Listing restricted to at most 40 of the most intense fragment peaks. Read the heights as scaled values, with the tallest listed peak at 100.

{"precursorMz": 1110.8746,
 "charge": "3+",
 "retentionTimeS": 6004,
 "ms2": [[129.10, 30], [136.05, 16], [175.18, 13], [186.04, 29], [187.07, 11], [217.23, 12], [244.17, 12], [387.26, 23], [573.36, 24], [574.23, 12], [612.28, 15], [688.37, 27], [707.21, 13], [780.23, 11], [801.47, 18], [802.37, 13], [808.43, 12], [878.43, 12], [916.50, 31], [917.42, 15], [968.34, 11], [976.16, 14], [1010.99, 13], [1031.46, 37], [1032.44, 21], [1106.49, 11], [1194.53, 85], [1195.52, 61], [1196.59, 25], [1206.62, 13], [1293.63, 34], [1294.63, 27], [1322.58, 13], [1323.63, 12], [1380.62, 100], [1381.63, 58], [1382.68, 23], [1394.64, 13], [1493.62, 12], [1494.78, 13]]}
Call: TEGKPFFSLDTVANSENISVYDDIDADVLR (prob. 0.90)
PTMs: none
Molecular formula: C146H224N36O53
Calculated monoisotopic mass: 3329.5939 Da
Error: +2.4 ppm
Backbone bonds with an ion: 13 of 29
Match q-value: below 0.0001
Order taken from the database: T1-T11, A13-N17, A26-D27, V28-L29
Fragment annotation:
1380.62 → y12
1194.53 → y10
1195.52 → y10 isotope
1381.63 → y12 isotope
1031.46 → y9
1293.63 → y11
916.50 → y8
688.37 → y6
1294.63 → y11 isotope
573.36 → y5
387.26 → y3
1032.44 → y9 isotope
801.47 → y7
136.05 → Imm-Y
612.28 → b11++
917.42 → y8 isotope
976.16 → b18++
1494.78 → y13 isotope
175.18 → y1
1206.62 → b11-NH3
1322.58 → b12
1323.63 → b12 isotope
574.23 → y5 isotope
1493.62 → y13

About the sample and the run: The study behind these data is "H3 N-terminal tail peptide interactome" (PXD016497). Biological source: Xenopus laevis. Sample conditions: material: egg extract; extract: biotinylated H3.3 N-terminal tail peptide pull-down, streptavidin beads. The enzyme used for digestion was trypsin. The instrument in this experiment was Orbitrap Fusion; ions were fragmented by HCD. Fragment masses are of low resolution, good to about 0.5 m/z.